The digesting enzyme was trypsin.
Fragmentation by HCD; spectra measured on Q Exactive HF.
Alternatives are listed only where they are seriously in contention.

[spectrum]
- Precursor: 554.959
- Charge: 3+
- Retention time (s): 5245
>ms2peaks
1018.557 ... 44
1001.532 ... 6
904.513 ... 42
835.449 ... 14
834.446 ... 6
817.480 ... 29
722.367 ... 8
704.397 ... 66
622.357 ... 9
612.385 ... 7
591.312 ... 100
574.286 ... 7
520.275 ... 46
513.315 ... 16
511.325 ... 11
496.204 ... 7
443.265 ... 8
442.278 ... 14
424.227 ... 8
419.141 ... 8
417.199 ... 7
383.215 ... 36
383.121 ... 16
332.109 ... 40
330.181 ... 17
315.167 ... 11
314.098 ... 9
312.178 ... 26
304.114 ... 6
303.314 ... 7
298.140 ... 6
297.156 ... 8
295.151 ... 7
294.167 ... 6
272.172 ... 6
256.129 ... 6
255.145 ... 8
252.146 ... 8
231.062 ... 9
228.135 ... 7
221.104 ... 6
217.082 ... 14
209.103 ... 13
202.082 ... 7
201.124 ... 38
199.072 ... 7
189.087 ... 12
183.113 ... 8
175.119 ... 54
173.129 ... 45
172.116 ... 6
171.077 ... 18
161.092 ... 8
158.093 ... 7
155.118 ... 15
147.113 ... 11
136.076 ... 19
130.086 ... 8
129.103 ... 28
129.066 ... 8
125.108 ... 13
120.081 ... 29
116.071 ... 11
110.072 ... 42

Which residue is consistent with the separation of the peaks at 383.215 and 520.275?
Gap 137.060: histidine (H), residue mass 137.059.

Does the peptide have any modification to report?
Modifications to report: none.

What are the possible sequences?
1. LSTDDLNSLIAHAHR 99%

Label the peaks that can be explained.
{"H immonium": 110.072, "y1-NH3": 158.093, "ST-CO internal": 161.092, "ST-H2O internal": 171.077, "a2": 173.129, "y1": 175.119, "b2-H2O": 183.113, "ST internal": 189.087, "TD-H2O internal": 199.072, "b2": 201.124, "NS internal": 202.082, "AH internal": 209.103, "TD internal": 217.082, "LN internal": 228.135, "DD internal": 231.062, "y2-H2O": 294.167, "y2-NH3": 295.151, "LNS-H2O internal": 297.156, "STD internal": 304.114, "y2": 312.178, "TDD-H2O internal": 314.098, "LNS internal": 315.167, "TDD internal": 332.109, "y3": 383.215, "b4": 417.199, "STDD internal": 419.141, "y4": 520.275, "y5-NH3": 574.286, "y5": 591.312, "y6": 704.397, "y7": 817.480, "y8": 904.513, "y9-NH3": 1001.532, "y9": 1018.557}